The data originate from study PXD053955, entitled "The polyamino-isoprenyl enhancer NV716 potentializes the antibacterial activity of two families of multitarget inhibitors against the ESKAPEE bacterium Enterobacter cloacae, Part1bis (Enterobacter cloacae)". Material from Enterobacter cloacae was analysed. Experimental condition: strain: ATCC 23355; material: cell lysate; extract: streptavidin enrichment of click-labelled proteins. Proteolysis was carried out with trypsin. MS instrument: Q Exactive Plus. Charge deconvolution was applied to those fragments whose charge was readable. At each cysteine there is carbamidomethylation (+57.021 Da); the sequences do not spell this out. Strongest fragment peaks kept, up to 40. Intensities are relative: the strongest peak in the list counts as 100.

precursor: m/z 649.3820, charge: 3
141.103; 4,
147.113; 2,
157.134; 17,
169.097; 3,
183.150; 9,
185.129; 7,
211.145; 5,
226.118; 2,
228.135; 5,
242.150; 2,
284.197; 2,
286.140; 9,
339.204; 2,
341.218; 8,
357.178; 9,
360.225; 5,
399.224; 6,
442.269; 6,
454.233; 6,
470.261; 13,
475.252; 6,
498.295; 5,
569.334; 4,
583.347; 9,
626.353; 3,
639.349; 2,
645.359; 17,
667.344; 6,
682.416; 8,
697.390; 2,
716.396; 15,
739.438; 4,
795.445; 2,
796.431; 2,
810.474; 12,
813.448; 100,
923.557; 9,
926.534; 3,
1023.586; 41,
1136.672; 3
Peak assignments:
internal PA-CO	141.103
y1	147.113
a2	157.134
internal PA	169.097
internal LP-CO	183.150
b2	185.129
internal LP	211.145
internal PAG	226.118
internal VQ	228.135
internal QL	242.150
internal GIL	284.197
internal IDG	286.140
internal QLP	339.204
internal LVQ	341.218
b4	357.178
y3	360.225
internal IDGI	399.224
a5	442.269
internal PAGID	454.233
b5	470.261
y4	475.252
b6	583.347
y6	645.359
b7	682.416
y7	716.396
y8-H2O	795.445
b8	810.474
y8	813.448
b9	923.557
y9	926.534
y10	1023.586
y11	1136.672
Top candidate: AIDGILVQLPLPAGIDNVK, 0.99
Organism: Enterobacter cloacae; Residues whose order the peaks leave open: A1-I2, D3-G4, G14-I15, N17-V18